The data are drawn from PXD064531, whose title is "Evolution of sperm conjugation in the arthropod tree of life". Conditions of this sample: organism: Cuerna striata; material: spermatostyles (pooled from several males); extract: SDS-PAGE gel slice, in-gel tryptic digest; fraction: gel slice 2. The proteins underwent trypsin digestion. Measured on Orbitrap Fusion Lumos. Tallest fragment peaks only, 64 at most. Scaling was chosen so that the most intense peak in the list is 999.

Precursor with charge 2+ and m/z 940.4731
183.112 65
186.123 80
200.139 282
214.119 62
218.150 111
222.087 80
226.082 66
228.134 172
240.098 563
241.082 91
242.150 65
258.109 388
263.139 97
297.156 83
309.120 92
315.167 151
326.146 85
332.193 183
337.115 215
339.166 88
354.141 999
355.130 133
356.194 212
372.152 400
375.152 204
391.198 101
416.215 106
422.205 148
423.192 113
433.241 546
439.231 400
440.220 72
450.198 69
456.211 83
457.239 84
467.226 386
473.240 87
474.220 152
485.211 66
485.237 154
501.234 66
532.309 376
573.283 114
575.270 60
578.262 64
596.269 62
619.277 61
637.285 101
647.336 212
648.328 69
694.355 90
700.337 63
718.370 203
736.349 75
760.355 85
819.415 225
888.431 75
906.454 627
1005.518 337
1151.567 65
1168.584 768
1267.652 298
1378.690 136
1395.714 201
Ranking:
* EQNIQVYVSTADVTNAK (confident, 99%)
Precursor mass error: -0.4 ppm
Source protein: Uncharacterized protein (g.38094, A0A1B6GY38)
Position in protein: 380-396
Order not fixed by the main ion series: E1-Q2, A16-K17
Ion assignments: 200.139 (y2-H2O), 218.150 (y2), 228.134 (int(NI)), 240.098 (b2-H2O), 241.082 (b2-NH3), 242.150 (int(IQ)), 258.109 (b2), 263.139 (int(VY)), 315.167 (y3-NH3), 332.193 (y3), 354.141 (b3-H2O), 356.194 (int(QNI)), 372.152 (b3), 375.152 (int(STAD)), 391.198 (int(QVY)), 416.215 (y4-NH3), 433.241 (y4), 457.239 (a4), 467.226 (b4-H2O), 485.237 (b4), 532.309 (y5), 596.269 (b5-NH3), 647.336 (y6), 694.355 (b6-H2O), 718.370 (y7), 819.415 (y8), 906.454 (y9), 1005.518 (y10), 1151.567 (y11-NH3), 1168.584 (y11), 1267.652 (y12), 1378.690 (y13-NH3), 1395.714 (y13)